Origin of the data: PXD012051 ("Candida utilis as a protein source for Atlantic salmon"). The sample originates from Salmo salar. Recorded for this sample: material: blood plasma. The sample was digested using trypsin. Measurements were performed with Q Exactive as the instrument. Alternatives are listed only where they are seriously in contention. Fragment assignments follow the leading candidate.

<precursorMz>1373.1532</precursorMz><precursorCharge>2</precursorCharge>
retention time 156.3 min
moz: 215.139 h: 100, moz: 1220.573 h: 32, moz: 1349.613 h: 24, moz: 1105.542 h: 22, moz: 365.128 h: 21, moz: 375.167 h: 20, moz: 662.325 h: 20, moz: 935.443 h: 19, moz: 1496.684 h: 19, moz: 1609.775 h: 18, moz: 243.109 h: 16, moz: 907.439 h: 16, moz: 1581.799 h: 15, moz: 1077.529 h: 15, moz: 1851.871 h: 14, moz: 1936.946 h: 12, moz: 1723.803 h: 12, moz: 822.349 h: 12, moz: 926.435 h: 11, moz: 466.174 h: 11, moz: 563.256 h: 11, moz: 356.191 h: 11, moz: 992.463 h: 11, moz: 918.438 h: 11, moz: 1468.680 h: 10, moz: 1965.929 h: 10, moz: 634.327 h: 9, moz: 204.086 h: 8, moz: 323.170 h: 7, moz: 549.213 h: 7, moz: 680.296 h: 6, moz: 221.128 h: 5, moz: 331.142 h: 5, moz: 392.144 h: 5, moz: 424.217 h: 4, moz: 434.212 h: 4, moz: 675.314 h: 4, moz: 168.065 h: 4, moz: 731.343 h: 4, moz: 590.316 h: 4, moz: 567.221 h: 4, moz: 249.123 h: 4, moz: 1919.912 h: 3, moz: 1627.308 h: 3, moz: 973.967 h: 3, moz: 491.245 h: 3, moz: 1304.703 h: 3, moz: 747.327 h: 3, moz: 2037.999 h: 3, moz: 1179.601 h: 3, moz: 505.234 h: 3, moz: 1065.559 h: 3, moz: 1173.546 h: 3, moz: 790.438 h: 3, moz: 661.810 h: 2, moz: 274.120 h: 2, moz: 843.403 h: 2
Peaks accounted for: 215.139 = y(2), 375.167 = y(3), 680.296 = y(6), 434.212 = b(3), 563.256 = b(4), 662.325 = b(5), 822.349 = b(6), 935.443 = b(7), 992.463 = b(8), 1105.542 = b(9), 1220.573 = b(10), 1349.613 = b(11), 675.314 = b(11)++, 1496.684 = b(12), 1609.775 = b(13), 1723.803 = b(14), 1851.871 = b(15), 926.435 = b(15)++, 973.967 = b(16)-H2O++, 634.327 = a(5), 907.439 = a(7), 1468.680 = a(12), 221.128 = internal-TF-CO, 243.109 = internal-NQ, 249.123 = internal-TF, 274.120 = internal-C(cam)L, 331.142 = internal-C(cam)LG, 356.191 = internal-INQ, 365.128 = internal-FGC(cam), 392.144 = internal-DEF, 466.174 = internal-TFGC(cam)
Putative peptide: NYREVC(cam)LGIDEFINQITTFGC(cam)PV
Assignment confidence: 99%
Calculated mass: 2744.2938 Da
Intensity explained: 77%
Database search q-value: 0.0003
Measured neutral mass: 2744.292 Da
Residues whose order the peaks leave open: N1-R3, I16-T17, T18-G20, P22-V23